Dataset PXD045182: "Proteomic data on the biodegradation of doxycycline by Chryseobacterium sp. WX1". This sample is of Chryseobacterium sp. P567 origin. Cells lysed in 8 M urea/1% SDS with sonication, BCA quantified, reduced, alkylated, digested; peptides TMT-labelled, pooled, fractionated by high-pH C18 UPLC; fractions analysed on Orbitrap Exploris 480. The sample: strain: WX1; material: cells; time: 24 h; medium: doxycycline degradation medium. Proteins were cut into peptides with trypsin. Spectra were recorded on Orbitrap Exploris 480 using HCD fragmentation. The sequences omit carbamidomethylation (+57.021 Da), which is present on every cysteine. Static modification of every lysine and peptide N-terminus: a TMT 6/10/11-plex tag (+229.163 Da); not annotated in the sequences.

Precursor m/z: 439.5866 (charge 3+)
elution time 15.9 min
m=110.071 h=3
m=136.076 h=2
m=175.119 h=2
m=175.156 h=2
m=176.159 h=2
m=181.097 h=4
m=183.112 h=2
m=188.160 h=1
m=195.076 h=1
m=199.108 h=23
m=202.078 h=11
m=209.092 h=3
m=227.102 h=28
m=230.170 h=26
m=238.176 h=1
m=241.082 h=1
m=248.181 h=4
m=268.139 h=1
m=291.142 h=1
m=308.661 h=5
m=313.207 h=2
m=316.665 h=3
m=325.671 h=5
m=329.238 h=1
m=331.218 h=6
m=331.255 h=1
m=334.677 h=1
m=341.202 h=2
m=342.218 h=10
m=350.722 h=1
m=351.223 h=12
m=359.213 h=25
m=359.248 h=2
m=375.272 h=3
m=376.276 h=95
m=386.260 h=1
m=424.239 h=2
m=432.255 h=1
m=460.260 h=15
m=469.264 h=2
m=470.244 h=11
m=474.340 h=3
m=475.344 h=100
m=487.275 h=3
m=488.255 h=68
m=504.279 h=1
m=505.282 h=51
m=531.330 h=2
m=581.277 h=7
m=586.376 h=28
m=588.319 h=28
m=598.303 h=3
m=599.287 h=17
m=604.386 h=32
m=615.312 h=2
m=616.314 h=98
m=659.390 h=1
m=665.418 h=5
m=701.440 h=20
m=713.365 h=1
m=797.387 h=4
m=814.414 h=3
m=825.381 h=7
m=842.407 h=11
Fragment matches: 376.276: y1 +K | 475.344: y2 +V | 238.176: y2^2 | 604.386: y3 +E | 701.440: y4 +P | 351.223: y4^2 | 359.213: b1 +E | 488.255: b2 +E | 616.314: b3 +Q | 713.365: b4 +P | 842.407: b5 +E | 359.248: y1-NH3 | 586.376: y3-H2O | 342.218: y4-H2O^2 | 470.244: b2-H2O | 598.303: b3-H2O | 599.287: b3-NH3 | 825.381: b5-NH3 | 331.218: a1 | 460.260: a2 | 588.319: a3 | 814.414: a5 | 199.108: int(PE-CO) | 209.092: int(PE-H2O) | 227.102: int(PE) | 230.170: intact tag
ID: EEQPEVK (very strong)
Elemental formula: C52[13C]8H99N11[15N]2O19
Explained intensity: 82%
Backbone bonds with an ion: 6 of 6
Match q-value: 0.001
Protein match: Translation initiation factor IF-2 (infB, A0A411DR33)
Order not fixed by the main ion series: none